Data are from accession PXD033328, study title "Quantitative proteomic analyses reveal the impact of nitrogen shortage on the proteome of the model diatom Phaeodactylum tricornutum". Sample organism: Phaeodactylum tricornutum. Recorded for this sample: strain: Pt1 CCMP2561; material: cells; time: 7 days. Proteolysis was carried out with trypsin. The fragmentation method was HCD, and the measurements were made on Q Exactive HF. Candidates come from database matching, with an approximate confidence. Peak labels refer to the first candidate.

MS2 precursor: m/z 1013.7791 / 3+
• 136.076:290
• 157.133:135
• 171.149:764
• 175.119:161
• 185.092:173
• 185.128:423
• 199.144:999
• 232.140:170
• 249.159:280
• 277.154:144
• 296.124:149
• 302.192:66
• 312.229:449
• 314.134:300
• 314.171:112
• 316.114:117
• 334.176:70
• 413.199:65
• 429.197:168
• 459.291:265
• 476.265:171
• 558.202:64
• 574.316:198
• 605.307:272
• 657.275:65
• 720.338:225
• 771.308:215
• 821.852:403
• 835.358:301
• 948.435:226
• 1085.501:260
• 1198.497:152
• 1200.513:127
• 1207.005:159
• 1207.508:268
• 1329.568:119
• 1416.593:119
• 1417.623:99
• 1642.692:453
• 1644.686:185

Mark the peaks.
int(LA-CO) at 157.133 | a2+ at 171.149 | y1+ at 175.119 | int(PS) at 185.092 | int(LA) at 185.128 | b2+ at 199.144 | y2+ at 232.140 | int(PSE-H2O) at 296.124 | b3+ at 312.229 | int(PSE) at 314.134 | int(LAE) at 314.171 | int(AED) at 316.114 | int(PSEV) at 413.199 | int(LAED) at 429.197 | y4+ at 476.265 | int(PESED) at 558.202 | y5+ at 605.307 | y6+ at 720.338 | y14++ at 821.852 | y7+ at 835.358 | y8+ at 948.435 | y9+ at 1085.501 | y21-NH3++ at 1198.497 | y10+ at 1200.513 | y21++ at 1207.005 | y21++ M+1 at 1207.508 | y11+ at 1329.568 | y12+ at 1416.593 | y14+ at 1642.692

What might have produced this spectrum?
VVLAEDPSEVENDPESEDHIDDEMLGR
Certainty: confident, 99%

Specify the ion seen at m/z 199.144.
Identity of m/z 199.144: b2+ - the first 2 residues (VV), charge 1+.

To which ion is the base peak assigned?
m/z 199.144 is b2+: the first 2 residues (VV), charge 1+.

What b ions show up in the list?
b2 and b3.

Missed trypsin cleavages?
No, none.